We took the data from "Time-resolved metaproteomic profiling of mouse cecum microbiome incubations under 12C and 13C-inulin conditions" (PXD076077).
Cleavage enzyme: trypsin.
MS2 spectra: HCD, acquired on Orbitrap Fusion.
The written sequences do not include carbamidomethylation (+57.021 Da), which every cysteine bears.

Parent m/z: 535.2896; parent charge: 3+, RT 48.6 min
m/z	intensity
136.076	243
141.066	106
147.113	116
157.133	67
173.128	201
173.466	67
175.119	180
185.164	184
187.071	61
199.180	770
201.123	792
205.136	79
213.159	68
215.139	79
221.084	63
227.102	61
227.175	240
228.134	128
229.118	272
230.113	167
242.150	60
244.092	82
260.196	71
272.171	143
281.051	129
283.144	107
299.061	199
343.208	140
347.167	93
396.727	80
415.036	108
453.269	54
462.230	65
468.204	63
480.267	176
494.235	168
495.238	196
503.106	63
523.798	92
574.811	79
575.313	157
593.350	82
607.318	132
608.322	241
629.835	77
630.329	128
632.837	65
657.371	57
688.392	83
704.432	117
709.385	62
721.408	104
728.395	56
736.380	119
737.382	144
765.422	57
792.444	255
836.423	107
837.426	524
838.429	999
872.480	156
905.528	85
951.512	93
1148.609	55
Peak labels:
y1: 175.119
a2: 201.123
b2: 229.118
y2: 272.171
y3: 343.208
y7++: 396.727
y8++: 453.269
y4: 480.267
y10++: 574.811
y5: 593.350
y11-H2O++: 629.835
y11-NH3++: 630.329
y6: 721.408
y7: 792.444
y8: 905.528
y10: 1148.609
Leading candidate: DIVQNEIAQIHAPR
Confidence in the match: 99%
Other candidates: none in contention
PTMs: none; Formula: C69H114N22O22; Monoisotopic mass: 1602.8478 Da; Precursor error: -0.5 ppm; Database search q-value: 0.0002